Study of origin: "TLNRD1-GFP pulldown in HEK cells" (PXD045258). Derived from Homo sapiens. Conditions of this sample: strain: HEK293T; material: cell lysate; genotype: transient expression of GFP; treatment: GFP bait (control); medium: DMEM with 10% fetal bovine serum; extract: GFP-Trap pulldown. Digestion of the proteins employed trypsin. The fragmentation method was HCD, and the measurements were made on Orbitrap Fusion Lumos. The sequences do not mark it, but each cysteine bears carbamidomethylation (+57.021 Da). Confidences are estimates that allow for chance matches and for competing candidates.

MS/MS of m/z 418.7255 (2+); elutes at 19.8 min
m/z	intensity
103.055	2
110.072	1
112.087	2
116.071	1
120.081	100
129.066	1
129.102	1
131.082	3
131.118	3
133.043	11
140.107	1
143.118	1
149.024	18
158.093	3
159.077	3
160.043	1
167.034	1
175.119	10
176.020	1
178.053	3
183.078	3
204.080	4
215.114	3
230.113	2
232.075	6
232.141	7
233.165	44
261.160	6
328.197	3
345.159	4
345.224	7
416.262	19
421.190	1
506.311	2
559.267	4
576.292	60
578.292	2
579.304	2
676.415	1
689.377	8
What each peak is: {"175.119": "y1", "232.141": "y2", "345.224": "y3", "416.262": "y4", "576.292": "y5", "689.377": "y6", "261.160": "b2", "421.190": "b3", "158.093": "y1-NH3", "215.114": "y2-NH3", "328.197": "y3-NH3", "559.267": "y5-NH3", "233.165": "a2", "204.080": "internal CA-CO", "232.075": "internal CA", "345.159": "internal LCA", "112.087": "immonium R-NH3", "120.081": "immonium F", "133.043": "immonium C(cam)"}
Likeliest peptide: FLCALGR (0.99)
Mods: only the fixed ones | Formula: C37H61N11O9S | Theoretical neutral mass: 835.4374 Da | Share of listed intensity explained: 85% | Protein match: Mediator of DNA damage checkpoint protein 1 (MDC1, Q14676) | Location: 1937-1943 | Precursor neutral mass: 835.436 Da